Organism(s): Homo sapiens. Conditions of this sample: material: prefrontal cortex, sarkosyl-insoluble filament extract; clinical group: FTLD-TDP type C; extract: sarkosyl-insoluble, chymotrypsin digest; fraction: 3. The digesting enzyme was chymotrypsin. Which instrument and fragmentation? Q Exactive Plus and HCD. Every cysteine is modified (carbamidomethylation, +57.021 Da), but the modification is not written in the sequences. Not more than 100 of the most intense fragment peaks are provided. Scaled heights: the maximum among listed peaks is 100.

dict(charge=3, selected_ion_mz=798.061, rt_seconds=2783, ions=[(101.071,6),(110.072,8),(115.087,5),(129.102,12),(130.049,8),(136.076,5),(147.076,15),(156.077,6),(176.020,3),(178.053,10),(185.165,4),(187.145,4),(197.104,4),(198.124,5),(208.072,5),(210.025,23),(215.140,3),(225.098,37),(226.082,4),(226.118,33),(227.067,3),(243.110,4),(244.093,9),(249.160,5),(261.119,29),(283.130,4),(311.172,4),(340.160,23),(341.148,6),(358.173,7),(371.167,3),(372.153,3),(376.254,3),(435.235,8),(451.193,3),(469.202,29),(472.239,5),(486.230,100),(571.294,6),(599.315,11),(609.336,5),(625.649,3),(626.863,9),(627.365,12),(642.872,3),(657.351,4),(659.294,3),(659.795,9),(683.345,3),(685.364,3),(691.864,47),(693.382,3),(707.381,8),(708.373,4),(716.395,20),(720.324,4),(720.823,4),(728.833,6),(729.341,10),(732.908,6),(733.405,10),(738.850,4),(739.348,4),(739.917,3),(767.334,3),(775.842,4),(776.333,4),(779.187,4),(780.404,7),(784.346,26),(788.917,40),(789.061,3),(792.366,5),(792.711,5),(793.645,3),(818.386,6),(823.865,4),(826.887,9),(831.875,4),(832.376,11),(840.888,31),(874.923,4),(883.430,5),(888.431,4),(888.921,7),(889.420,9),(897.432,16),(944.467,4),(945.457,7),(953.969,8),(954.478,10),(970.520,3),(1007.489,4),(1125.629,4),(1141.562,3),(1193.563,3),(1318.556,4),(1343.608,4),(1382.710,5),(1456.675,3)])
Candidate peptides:
1) SHPIKNTNDANSCQIIIPQNQ: very strong
Formula: C99H162N32O35S
Explained intensity: 52%
Cleavages seen: 10 of 20
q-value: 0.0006
Observed mass: 2391.161 Da
Order taken from the database: S1-H2, P3-I4, K5-D9, A10-C13, P18-Q19
Peak assignments:
- Imm-Q, 101.071
- Imm-H, 110.072
- y1-NH3, 130.049
- y1, 147.076
- a2, 197.104
- internal-PQ-CO, 198.124
- b2, 225.098
- internal-PQ, 226.118
- y2-H2O, 243.110
- y2-NH3, 244.093
- y2, 261.119
- internal-PQN, 340.160
- y3-H2O, 371.167
- y3-NH3, 372.153
- b4, 435.235
- y4-NH3, 469.202
- y4, 486.230
- y5, 599.315
- b13^2, 720.324
- b13^2+i, 720.823
- b14-NH3^2, 775.842
- b14^2, 784.346
- b15-NH3^2, 832.376
- b15^2, 840.888
- b16-H2O^2, 888.431
- b16-NH3^2, 888.921
- b16-NH3^2+i, 889.420
- b16^2, 897.432
- b17-NH3^2, 945.457
- b17^2, 953.969
- b17^2+i, 954.478
- b9, 1007.489